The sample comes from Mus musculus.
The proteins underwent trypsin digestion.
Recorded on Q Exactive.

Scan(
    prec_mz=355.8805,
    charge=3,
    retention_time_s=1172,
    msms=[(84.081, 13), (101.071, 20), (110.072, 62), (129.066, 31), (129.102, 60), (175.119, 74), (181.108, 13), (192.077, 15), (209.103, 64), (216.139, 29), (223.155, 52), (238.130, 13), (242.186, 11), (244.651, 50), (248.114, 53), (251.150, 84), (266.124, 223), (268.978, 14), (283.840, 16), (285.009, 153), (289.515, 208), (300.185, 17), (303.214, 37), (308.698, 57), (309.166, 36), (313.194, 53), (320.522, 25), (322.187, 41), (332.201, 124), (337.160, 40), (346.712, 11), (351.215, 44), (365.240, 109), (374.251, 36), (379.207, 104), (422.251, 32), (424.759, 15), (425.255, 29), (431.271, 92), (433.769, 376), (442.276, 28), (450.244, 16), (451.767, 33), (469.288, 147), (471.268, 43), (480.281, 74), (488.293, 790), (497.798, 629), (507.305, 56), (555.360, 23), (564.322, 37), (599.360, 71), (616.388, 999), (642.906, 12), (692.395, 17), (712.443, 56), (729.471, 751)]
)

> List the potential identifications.
- AGAHLKGGAKR: 99%

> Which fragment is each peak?
84.081 [immonium K-NH3]; 101.071 [a2+]; 110.072 [immonium H]; 129.066 [b2+]; 175.119 [y1+]; 181.108 [internal AH-CO]; 209.103 [internal AH]; 216.139 [y4++]; 223.155 [internal HL-CO]; 242.186 [internal LK]; 244.651 [y5++]; 251.150 [internal HL]; 266.124 [internal GAH]; 289.515 [y8+++]; 300.185 [y6-NH3++]; 303.214 [y2+]; 308.698 [y6++]; 309.166 [a4+]; 313.194 [y9+++]; 322.187 [internal AHL]; 332.201 [y10+++]; 337.160 [b4+]; 365.240 [y7++]; 374.251 [y3+]; 379.207 [internal GAHL]; 422.251 [a5+]; 425.255 [y8-NH3++]; 431.271 [y4+]; 433.769 [y8++]; 450.244 [b5+]; 469.288 [y9++]; 471.268 [y5-NH3+]; 488.293 [y5+]; 497.798 [y10++]; 599.360 [y6-NH3+]; 616.388 [y6+]; 712.443 [y7-NH3+]; 729.471 [y7+]